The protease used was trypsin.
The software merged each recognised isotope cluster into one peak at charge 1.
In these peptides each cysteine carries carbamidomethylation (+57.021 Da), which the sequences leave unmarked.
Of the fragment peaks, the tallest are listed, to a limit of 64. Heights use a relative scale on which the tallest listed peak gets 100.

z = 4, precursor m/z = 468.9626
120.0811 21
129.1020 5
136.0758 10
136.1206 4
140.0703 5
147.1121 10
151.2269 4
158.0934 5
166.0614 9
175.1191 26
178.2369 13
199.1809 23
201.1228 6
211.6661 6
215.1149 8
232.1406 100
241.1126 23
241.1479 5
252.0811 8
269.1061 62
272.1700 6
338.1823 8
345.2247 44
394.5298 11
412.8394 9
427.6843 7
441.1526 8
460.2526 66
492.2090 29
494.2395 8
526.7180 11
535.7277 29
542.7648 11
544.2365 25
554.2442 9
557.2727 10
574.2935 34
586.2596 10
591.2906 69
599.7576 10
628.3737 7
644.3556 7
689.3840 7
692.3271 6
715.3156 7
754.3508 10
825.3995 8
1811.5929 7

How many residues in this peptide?
Length: 16 residues.

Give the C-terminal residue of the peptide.
Arginine (R).

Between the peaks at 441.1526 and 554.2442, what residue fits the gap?
The separation is 113.0916, consistent with leucine or isoleucine (L/I) at residue mass 113.0841.

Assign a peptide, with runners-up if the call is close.
MHN[+0.9840]GLYHESQTNDLGR
ID confidence: 95%

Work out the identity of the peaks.
136.0758 = imm. Y, 158.0934 = y1-NH3, 175.1191 = y1, 215.1149 = y2-NH3, 232.1406 = y2, 241.1126 = a2, 269.1061 = b2, 345.2247 = y3, 427.6843 = b7++, 441.1526 = b4, 460.2526 = y4, 492.2090 = b8++, 526.7180 = b9-H2O++, 535.7277 = b9++, 554.2442 = b5, 557.2727 = y5-NH3, 574.2935 = y5, 599.7576 = b10++

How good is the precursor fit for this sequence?
The error is -0.4 ppm relative to the theoretical m/z of 468.9628.